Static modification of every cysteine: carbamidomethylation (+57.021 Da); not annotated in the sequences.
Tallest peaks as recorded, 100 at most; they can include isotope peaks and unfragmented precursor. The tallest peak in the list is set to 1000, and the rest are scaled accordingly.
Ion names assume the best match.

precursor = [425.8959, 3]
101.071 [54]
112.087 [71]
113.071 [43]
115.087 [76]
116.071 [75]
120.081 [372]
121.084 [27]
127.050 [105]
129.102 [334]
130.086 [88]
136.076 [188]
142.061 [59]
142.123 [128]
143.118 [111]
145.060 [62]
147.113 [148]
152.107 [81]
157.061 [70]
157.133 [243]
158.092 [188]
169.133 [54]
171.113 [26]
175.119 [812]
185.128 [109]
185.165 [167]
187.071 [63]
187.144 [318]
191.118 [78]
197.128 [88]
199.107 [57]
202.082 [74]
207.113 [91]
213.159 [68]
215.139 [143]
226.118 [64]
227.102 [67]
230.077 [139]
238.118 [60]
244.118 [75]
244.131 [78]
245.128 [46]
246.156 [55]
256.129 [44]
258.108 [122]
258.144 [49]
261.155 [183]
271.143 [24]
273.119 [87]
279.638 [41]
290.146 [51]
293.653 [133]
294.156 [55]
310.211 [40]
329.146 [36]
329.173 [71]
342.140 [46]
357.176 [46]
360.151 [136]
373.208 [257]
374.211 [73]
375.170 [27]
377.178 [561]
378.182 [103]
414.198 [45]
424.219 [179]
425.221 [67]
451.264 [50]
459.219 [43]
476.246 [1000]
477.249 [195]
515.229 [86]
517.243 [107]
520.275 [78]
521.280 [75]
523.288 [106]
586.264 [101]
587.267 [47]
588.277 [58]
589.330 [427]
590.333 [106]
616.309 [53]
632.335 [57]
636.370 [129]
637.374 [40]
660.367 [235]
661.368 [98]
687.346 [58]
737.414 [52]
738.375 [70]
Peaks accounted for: y4 476.246 | y1 175.119 | y3 377.178 | y5 589.330 | y6 660.367 | y4 13C 477.249 | y1-NH3 158.092 | y3-NH3 360.151 | internal DAA 258.108 | b5 517.243 | y5 13C 590.333 | y3 13C 378.182 | y6 13C 661.368 | y2-NH3 273.119 | immonium R-NH3 112.087 | b7 687.346 | b6 616.309 | y2 290.146 | internal DAAV 357.176 | y4-NH3 459.219 | b3 375.170
Possible identities: {"MKDAAVAIVSDR": 0.98}
Chemical formula: C53H94N16O18S | Precursor mass error: +0.5 ppm | Intensity explained: 41% | Cleavages seen: 8 of 11 | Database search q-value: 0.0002 | Precursor neutral mass: 1274.666 Da | Order not fixed by the main ion series: M1-D3

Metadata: Taxonomy: Synechococcus elongatus PCC 7942 = FACHB-805. The study examines how thylakoid membranes and photosynthetic complexes are formed in the cyanobacterium Synechococcus elongatus PCC 7942. Thylakoid biogenesis was modulated by light: cultures were grown 14 days under growth light or high light, then the high-light culture was moved to low light for 5 days. Thylakoid membrane proteomes were compared across these stages by label-free quantification. Recorded for this sample: strain: PCC 7942; material: isolated thylakoid membranes; genotype: wild type; medium: BG11; treatment: growth light (40 µmol photons m-2 s-1); time: 14 days. The peptides come from proteins digested with trypsin. For these measurements the instrument was Q Exactive.